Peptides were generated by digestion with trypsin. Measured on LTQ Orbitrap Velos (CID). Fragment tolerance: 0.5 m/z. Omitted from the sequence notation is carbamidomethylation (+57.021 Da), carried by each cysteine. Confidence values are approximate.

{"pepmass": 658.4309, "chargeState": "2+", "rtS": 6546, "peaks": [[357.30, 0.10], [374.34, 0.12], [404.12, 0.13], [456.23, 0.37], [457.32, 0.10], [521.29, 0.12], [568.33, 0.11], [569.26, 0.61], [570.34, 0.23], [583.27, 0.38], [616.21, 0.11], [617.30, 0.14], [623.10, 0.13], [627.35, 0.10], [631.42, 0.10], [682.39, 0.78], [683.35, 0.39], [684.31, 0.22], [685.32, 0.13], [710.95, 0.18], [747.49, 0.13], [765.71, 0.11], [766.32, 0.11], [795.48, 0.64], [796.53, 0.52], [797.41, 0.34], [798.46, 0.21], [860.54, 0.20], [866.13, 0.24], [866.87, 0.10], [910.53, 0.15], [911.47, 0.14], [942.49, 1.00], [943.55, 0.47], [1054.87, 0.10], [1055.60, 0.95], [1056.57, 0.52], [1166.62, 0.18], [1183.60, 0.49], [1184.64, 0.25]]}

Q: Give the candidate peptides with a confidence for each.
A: K[+4.0251]QIFILLFQR[+6.0201] - 99%

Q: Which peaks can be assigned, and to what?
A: 357.30 b3-NH3; 374.34 b3 or b6^2; 456.23 y3; 457.32 y3 13C; 521.29 b4; 568.33 b9^2; 569.26 y4; 570.34 y4 13C; 617.30 b5-NH3; 682.39 y5; 683.35 y5 13C; 747.49 b6; 795.48 y6; 860.54 b7; 942.49 y7; 943.55 y7 13C; 1055.60 y8; 1056.57 y8 13C; 1166.62 y9-NH3; 1183.60 y9; 1184.64 y9 13C

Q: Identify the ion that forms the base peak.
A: m/z 942.49 represents y7, namely the last 7 residues (FILLFQR), charge 1+.

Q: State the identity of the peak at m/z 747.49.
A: The peak at m/z 747.49 comes from b6, that is, the first 6 residues (KQIFIL), charge 1+.

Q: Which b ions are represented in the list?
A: b4, b6, b7 and b9.

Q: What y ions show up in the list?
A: y3, y4, y5, y6, y7, y8 and y9.